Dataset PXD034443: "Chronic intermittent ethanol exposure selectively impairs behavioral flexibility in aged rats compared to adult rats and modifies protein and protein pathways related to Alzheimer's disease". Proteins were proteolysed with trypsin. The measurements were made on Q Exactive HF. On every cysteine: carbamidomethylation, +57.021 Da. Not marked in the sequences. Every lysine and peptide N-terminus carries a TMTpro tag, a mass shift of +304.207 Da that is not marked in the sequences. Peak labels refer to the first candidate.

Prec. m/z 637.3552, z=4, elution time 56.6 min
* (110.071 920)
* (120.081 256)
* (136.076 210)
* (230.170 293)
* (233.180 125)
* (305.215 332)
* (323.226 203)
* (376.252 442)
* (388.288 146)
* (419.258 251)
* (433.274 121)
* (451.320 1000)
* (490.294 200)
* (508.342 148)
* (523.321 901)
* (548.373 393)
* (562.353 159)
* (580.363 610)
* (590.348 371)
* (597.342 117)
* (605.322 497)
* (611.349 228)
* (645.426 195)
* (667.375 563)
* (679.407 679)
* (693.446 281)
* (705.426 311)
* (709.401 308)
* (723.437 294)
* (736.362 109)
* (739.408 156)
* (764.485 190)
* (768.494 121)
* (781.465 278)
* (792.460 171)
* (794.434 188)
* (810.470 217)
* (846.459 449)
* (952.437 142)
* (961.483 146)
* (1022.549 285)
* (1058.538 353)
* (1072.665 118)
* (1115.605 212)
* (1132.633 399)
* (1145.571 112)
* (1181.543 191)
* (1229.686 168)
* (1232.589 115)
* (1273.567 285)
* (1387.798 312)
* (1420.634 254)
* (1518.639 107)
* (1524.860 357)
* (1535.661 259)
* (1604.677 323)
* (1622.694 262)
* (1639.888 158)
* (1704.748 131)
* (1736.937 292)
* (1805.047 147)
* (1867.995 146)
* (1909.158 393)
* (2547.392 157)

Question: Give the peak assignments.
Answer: 110.07 imm. H; 120.08 imm. F; 305.22 whole tag; 376.25 b1; 451.32 y1; 508.34 y2; 523.32 b2; 679.41 y4; 705.43 b4-H2O; 723.44 b4; 792.46 b5-H2O; 794.43 y5; 810.47 b5; 1022.55 b7; 1387.80 y10; 1524.86 y11; 1639.89 b12; 1736.94 y13; 1868.00 b14

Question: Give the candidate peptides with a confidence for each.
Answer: AFLSSPDHLNRPIN[Deamidated]GNGK (prob. 0.98)

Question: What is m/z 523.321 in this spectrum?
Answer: The annotation at m/z 523.321 is b2, which stands for the first 2 residues (AF), charge 1+.

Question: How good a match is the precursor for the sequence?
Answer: Error +0.7 ppm vs. calculated m/z 637.3547.

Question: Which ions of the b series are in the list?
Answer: b1, b2, b4, b5, b7, b12 and b14.

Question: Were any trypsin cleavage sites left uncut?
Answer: Missed sites: 0.